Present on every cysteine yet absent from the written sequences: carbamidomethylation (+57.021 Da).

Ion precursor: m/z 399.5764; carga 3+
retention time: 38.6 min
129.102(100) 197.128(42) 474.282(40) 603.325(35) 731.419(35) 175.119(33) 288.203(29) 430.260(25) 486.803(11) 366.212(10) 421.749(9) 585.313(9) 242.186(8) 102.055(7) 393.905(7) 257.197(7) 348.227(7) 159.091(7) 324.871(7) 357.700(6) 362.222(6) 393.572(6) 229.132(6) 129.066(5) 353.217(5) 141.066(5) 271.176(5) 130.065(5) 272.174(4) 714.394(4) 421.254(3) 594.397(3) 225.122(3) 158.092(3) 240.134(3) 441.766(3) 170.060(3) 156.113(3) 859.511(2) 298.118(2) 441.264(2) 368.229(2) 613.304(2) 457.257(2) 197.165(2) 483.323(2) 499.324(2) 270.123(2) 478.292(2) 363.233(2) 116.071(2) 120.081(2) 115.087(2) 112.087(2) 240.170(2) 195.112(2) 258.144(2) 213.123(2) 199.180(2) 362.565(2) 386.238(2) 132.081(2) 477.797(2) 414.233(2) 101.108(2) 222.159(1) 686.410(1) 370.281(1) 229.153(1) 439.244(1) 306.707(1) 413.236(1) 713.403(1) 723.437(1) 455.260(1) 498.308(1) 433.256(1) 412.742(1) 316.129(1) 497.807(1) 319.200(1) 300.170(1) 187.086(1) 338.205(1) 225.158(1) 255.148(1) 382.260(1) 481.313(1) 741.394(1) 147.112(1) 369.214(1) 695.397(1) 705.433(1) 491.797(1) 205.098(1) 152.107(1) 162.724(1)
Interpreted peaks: 175.119 y1, 288.203 y2, 474.282 y3, 603.325 y4, 731.419 y5, 366.212 y5++, 859.511 y6, 430.260 y6++, 486.803 y7++, 324.871 y7+++, 362.565 y8+++, 225.122 b2, 338.205 b3, 594.397 b5, 723.437 b6, 362.222 b6++, 455.260 b7++, 158.092 y1-NH3, 271.176 y2-NH3, 457.257 y3-NH3, 229.132 y3-NH3++, 585.313 y4-H2O, 713.403 y5-H2O, 714.394 y5-NH3, 357.700 y5-NH3++, 421.254 y6-H2O++, 421.749 y6-NH3++, 477.797 y7-H2O++, 478.292 y7-NH3++, 705.433 b6-H2O, 353.217 b6-H2O++, 197.128 a2, 393.572 parent-H2O+++, 393.905 parent-NH3+++, 240.134 int. KE-H2O, 242.186 int. LK, 257.197 int. KK, 258.144 int. KE, 272.174 int. WL-CO, 298.118 int. EW-H2O, 300.170 int. WL, 316.129 int. EW, 368.229 int. KKE-H2O, 370.281 int. LKK, 386.238 int. KKE, 499.324 int. LKKE, 101.108 immonium K, 102.055 immonium E, 112.087 immonium R-NH3, 159.091 immonium W
Peptide: [Gln->pyro-Glu]-QLLKKEWLR
P(correct): 99%
Molecular formula: C57H93N15O13 | Theoretical neutral mass: 1195.7077 Da | Precursor mass error: -0.3 ppm | Explained intensity: 69% | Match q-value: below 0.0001 | Protein: Coiled-coil domain-containing protein 124 (CCDC124, Q96CT7) | Location: 198-206 | Precursor neutral mass: 1195.707 Da | Order not fixed by the main ion series: none

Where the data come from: Sampled organism(s): Homo sapiens. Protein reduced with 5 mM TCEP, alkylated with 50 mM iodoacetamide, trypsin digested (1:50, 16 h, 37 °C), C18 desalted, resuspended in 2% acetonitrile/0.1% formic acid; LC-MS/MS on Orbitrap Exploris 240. Protease for the digest: trypsin. Setup: Orbitrap Exploris 240, HCD.